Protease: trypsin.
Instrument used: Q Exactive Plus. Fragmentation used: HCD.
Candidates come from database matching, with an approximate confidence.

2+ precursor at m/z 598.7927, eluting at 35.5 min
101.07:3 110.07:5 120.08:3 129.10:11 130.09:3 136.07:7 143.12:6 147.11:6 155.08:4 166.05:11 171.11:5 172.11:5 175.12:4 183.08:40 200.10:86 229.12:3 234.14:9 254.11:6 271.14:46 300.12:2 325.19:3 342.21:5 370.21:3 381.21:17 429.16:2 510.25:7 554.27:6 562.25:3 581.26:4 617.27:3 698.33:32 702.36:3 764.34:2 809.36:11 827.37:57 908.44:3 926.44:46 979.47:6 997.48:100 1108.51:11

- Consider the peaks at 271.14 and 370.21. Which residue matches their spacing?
  Spacing 99.07 -> valine (V), residue mass 99.07.

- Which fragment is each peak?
  y1 +K (147.11); y2 +S (234.14); y3 +F (381.21); y4 +E (510.25); y6 +TS (698.33); y7 +E (827.37); y8 +V (926.44); y9 +A (997.48); b2 +AQ (200.10); b3 +A (271.14); b4 +V (370.21); y1-H2O (129.10); y1-NH3 (130.09); y7-H2O (809.36); y8-H2O (908.44); y9-H2O (979.47); y10-NH3 (1108.51); y10-H2O(2+) (554.27); b2-NH3 (183.08); b3-NH3 (254.11); a2 (172.11); a4 (342.21); internal-AV-CO (143.12); internal-AV (171.11); internal-VE (229.12); Imm-Q (101.07); Imm-F (120.08)

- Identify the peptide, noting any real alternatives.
    AQAVETSEFSK (0.99)

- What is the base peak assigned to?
  mz=997.48; ion=y9; description=the last 9 residues (AVETSEFSK), charge 1+

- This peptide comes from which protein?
  Hemolysin-related protein (VC_0930, Q9KTH2), residues 499 to 509.